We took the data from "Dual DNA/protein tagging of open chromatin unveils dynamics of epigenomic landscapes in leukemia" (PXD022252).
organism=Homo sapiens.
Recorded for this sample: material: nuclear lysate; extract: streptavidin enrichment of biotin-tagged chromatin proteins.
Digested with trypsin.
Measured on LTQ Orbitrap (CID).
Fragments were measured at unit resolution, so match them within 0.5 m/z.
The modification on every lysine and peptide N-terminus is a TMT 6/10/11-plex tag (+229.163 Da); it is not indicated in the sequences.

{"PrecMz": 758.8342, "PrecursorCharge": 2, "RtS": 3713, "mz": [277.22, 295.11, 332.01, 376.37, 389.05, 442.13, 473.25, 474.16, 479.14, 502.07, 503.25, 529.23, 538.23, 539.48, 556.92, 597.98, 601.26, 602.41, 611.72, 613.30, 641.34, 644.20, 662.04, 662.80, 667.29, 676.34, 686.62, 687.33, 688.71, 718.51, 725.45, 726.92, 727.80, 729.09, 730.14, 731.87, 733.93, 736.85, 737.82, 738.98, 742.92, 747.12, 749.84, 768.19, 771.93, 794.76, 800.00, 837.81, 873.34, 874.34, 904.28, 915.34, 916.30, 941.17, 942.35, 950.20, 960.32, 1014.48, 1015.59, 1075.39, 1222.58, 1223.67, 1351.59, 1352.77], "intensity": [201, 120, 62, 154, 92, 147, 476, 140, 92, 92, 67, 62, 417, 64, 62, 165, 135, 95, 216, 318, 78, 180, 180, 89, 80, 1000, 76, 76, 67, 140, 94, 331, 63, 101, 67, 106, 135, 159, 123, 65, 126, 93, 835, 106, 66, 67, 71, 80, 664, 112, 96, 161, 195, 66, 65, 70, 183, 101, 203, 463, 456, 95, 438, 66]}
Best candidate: HMDFLSDFEM(+15.99)
Match probability: 99%
Modified residues: oxidation on M10; Formula: C64[13C]4H98N13[15N]O21S2; Matched intensity: 52%; Backbone bonds with an ion: 6 of 9; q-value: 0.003; Neutral mass: 1515.654 Da; Termini: one end was not made by the enzyme; Residues the ladder does not order: H1-D3, F4-L5
Annotated peaks:
295.11 → y2
442.13 → y3
644.20 → y5
904.28 → y7
613.30 → b3
873.34 → b5
960.32 → b6
1075.39 → b7
538.23 → b7^2
1222.58 → b8
611.72 → b8^2
1351.59 → b9
676.34 → b9^2
749.84 → precursor-H2O^2
874.34 → b5+i
1223.67 → b8+i
1352.77 → b9+i